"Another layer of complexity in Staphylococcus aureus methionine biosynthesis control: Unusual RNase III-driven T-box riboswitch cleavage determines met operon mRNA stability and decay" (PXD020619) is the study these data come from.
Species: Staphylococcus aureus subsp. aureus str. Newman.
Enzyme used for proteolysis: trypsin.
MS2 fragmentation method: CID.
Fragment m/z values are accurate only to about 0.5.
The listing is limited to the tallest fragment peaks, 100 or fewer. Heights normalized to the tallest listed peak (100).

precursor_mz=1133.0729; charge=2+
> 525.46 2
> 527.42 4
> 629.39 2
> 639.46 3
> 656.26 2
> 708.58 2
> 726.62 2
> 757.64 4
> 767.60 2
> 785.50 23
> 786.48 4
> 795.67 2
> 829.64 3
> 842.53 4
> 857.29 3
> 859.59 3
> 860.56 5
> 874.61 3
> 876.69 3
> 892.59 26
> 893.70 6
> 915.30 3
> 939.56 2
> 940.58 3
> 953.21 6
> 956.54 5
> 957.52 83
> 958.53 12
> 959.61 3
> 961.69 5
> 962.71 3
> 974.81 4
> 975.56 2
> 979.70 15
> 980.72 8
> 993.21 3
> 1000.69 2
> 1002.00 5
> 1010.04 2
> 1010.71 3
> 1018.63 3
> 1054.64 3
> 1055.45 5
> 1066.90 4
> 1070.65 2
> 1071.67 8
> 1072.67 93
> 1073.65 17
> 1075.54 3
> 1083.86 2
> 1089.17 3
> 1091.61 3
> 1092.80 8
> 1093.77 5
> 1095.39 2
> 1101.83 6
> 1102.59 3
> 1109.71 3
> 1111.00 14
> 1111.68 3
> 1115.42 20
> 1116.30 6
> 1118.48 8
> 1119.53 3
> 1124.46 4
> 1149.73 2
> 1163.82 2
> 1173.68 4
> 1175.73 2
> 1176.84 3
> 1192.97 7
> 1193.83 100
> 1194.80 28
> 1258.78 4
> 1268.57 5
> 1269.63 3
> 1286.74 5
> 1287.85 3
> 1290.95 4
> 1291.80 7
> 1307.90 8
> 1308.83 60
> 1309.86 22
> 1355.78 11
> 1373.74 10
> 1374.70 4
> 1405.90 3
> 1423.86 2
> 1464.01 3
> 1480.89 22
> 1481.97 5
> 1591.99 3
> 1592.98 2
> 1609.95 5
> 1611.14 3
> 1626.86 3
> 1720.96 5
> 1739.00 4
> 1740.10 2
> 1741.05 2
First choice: VFNR[+10.0083]EEGDDTLSPGVNQLVR[+10.0083], 99%
PTMs: a heavy SILAC label on R4 and a heavy SILAC label on R20
Protein's organism: Staphylococcus aureus
Measured neutral mass: 2264.131 Da
Peak annotations:
525.46,y4
527.42,b4
785.50,b6
786.48,b6 isotope
795.67,y7
842.53,b7
874.61,y8-H2O
892.59,y8
893.70,y8 isotope
939.56,b8-H2O
940.58,b8-NH3
957.52,b8
958.53,b8 isotope
961.69,y9-H2O
979.70,y9
980.72,y9 isotope
1054.64,b9-H2O
1055.45,b9-NH3
1072.67,b9
1073.65,b9 isotope
1092.80,y10
1093.77,y10 isotope
1173.68,b10
1175.73,y11-H2O
1176.84,y11-NH3
1193.83,y11
1194.80,y11 isotope
1286.74,b11
1287.85,b11 isotope
1291.80,y12-NH3
1308.83,y12
1309.86,y12 isotope
1355.78,b12-H2O
1373.74,b12
1374.70,b12 isotope
1405.90,y13-H2O
1423.86,y13
1480.89,y14
1481.97,y14 isotope
1591.99,y15-H2O
1609.95,y15
1611.14,y15 isotope
1626.86,b15
1720.96,y16-H2O
1739.00,y16
1740.10,y16 isotope
1741.05,b16